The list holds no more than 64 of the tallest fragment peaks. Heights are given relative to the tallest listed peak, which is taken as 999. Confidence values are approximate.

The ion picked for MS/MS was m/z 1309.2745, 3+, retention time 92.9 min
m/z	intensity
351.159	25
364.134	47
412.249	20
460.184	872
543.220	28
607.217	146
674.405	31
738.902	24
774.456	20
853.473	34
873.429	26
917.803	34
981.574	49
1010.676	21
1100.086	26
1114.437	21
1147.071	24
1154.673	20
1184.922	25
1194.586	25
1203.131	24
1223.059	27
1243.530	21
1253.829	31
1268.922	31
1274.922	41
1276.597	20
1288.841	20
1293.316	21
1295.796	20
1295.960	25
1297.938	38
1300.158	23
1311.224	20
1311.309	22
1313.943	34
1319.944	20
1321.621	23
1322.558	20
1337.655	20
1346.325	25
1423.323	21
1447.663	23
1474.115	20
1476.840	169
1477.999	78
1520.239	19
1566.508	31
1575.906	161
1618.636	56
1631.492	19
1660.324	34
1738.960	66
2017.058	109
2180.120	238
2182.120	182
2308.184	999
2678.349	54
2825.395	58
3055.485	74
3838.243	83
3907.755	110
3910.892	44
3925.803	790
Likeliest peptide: QVLAVNDLKPAVVEVYDYYQPSDAFETTYM[+15.9949]PPC[+57.0215]S [fairly confident]
PTMs: oxidation on M30 and carbamidomethylation on C33 | Formula: C177H261N39O58S2 | Precursor error: -2.5 ppm | Matched intensity: 73% | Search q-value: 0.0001 | Neutral mass: 3924.802 Da
Assigned peaks: 412.249 = b4 | 460.184 = y4 | 543.220 = y5-CH4SO | 607.217 = y5 | 674.405 = b13++ | 853.473 = b8 | 981.574 = b9 | 1203.131 = b21++ | 1476.840 = b14 | 1575.906 = b15 | 1618.636 = y14 | 1660.324 = b29++ | 1738.960 = b16 | 2017.058 = b18 | 2180.120 = b19 | 2308.184 = b20 | 2678.349 = b24 | 2825.395 = b25 | 3055.485 = b27 | 3925.803 = parent

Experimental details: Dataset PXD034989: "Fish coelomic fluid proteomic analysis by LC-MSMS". Protease used: trypsin. The measurements were made on timsTOF Pro.